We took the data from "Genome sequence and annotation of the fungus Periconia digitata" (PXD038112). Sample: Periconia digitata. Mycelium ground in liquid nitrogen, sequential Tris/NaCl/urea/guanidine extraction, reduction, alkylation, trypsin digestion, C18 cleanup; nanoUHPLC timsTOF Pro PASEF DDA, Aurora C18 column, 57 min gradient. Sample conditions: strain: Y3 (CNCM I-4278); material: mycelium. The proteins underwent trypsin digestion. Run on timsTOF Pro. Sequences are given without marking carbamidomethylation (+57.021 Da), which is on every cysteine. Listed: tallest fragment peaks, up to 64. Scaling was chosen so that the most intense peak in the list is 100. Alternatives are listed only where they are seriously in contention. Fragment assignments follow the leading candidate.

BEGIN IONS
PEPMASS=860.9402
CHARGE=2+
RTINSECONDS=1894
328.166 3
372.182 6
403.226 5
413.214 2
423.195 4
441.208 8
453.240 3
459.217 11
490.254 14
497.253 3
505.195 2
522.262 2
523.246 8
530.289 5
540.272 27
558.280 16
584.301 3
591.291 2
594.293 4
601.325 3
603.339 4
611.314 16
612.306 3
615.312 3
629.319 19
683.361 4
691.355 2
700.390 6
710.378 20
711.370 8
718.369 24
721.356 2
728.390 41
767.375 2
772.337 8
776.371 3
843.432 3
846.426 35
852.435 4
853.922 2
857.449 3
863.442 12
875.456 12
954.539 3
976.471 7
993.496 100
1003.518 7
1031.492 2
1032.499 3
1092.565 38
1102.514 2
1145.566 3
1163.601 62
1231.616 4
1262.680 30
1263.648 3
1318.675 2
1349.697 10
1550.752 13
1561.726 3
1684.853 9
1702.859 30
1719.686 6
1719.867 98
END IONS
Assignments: 403.23 y4, 490.25 y5, 603.34 y6, 718.37 y7, 846.43 y8, 993.50 y9, 497.25 y9^2, 1092.57 y10, 1163.60 y11, 1262.68 y12, 1349.70 y13, 1550.75 y15, 372.18 b4, 459.22 b5, 558.28 b6, 629.32 b7, 728.39 b8, 875.46 b9, 1003.52 b10, 1231.62 b12, 1318.68 b13, 976.47 y9-NH3, 1145.57 y11-H2O, 767.38 y15-NH3^2, 441.21 b5-H2O, 540.27 b6-H2O, 611.31 b7-H2O, 612.31 b7-NH3, 710.38 b8-H2O, 711.37 b8-NH3, 857.45 b9-H2O, 530.29 a6, 601.33 a7, 700.39 a8, 852.44 precursor-NH3^2
Possible identities: {"GINSSVAVFQDISGQAK": 0.99}
Precursor error: -7.7 ppm; Intensity explained: 71%; Bonds covered: 11 of 16; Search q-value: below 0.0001; Protein's organism: Periconia digitata; Measured neutral mass: 1719.866 Da; Order not fixed by the main ion series: G1-I2, N3-S4, G14-K17